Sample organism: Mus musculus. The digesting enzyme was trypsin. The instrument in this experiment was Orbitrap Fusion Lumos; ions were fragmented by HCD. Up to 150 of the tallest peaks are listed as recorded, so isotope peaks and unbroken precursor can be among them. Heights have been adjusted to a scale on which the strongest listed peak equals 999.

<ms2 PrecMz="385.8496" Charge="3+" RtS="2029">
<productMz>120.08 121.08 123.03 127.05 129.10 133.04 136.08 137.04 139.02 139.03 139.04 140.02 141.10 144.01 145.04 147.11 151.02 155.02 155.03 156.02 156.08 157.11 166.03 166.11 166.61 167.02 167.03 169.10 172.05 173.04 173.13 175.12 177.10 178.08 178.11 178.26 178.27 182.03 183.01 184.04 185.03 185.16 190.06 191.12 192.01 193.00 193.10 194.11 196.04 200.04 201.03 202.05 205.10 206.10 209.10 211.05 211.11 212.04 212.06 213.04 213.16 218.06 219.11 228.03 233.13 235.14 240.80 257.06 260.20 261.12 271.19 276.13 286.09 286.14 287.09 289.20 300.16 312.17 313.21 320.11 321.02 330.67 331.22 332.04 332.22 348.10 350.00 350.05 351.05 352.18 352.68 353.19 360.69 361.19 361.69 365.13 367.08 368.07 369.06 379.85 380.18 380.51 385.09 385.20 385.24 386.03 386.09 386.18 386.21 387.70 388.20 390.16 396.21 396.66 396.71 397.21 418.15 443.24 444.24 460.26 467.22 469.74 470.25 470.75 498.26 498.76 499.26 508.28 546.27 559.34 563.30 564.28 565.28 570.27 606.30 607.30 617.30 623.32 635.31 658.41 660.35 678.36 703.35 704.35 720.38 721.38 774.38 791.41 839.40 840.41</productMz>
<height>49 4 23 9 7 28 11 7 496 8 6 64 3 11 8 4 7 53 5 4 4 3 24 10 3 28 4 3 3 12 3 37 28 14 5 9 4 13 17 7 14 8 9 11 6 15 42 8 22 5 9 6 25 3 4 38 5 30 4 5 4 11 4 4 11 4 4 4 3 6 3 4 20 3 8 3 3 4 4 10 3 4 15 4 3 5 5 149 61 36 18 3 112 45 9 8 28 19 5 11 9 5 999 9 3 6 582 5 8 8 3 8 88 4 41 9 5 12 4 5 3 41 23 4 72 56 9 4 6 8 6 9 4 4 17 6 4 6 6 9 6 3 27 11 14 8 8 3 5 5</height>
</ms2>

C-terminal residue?
Arginine (R).

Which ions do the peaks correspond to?
  120.08 immonium F
  121.08 immonium F isotope
  133.04 a1
  136.08 immonium Y
  157.11 y1-H2O
  166.11 y2^2+
  166.61 y2^2+ isotope
  175.12 y1
  190.06 a2
  218.06 b2
  276.13 internal-GFA
  312.17 y4^2+
  313.21 y2-H2O
  331.22 y2
  332.22 y2 isotope
  352.18 y5-NH3^2+
  352.68 y5-NH3^2+ isotope
  360.69 y5^2+
  361.19 y5^2+ isotope
  361.69 y5^2+ 2nd isotope
  365.13 b3
  379.85 precursor-H2O^3+
  380.18 precursor-H2O^3+ isotope
  380.51 precursor-H2O^3+ 2nd isotope
  387.70 y6-NH3^2+
  390.16 internal-PYE
  396.21 y6^2+
  396.71 y6^2+ isotope
  397.21 y6^2+ 2nd isotope
  418.15 b4-H2O
  443.24 y3-NH3
  444.24 y3-NH3 isotope
  460.26 y3
  469.74 y7^2+
  470.25 y7^2+ isotope
  470.75 y7^2+ 2nd isotope
  498.26 y8^2+
  498.76 y8^2+ isotope
  499.26 y8^2+ 2nd isotope
  546.27 internal-PYER
  606.30 y4-NH3
  607.30 y4-NH3 isotope
  623.32 y4
  703.35 y5-NH3
  704.35 y5-NH3 isotope
  720.38 y5
  721.38 y5 isotope
  774.38 y6-NH3
  791.41 y6

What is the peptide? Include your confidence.
C[Carbamidomethyl]GFAPYERR (very high)

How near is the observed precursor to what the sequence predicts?
The expected m/z is 385.8503, making the error -1.9 ppm.

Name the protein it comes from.
Large ribosomal subunit protein eL36 (Rpl36, P47964), residues 48 to 56.

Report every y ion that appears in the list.
y1, y2, y3, y4, y5, y6, y7 and y8.

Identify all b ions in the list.
b2 and b3.